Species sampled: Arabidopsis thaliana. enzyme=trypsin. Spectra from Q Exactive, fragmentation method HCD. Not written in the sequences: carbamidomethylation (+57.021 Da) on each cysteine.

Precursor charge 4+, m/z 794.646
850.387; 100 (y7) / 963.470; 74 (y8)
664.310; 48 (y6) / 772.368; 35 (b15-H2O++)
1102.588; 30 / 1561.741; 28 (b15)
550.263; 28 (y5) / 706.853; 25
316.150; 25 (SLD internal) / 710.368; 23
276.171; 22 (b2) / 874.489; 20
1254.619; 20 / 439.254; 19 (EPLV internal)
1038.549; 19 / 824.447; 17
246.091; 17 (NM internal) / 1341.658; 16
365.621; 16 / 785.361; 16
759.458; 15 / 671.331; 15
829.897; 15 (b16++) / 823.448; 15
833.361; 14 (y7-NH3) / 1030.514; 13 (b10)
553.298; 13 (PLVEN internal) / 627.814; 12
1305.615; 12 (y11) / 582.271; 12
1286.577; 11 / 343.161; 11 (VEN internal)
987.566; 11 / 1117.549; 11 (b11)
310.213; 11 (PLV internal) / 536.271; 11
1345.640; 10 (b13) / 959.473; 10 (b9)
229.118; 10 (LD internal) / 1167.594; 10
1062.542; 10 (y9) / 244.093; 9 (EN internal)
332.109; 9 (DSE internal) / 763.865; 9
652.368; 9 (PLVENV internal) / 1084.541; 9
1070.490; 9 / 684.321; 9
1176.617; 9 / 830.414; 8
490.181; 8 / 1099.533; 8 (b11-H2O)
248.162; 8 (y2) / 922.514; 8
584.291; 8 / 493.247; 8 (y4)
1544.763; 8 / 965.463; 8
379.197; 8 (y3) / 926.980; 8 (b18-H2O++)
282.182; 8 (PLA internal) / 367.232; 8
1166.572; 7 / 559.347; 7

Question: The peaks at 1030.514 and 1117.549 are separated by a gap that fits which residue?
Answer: For a gap of 87.035, the match is serine (S), with residue mass 87.032.

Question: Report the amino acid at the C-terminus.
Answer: Lysine, written K.

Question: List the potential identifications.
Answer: FKPLAGTDEASLDSEPLVENVLWNGNMTK
Confidence in the match: near certain

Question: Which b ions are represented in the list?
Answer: b2, b9, b10, b11, b13, b15 and b16.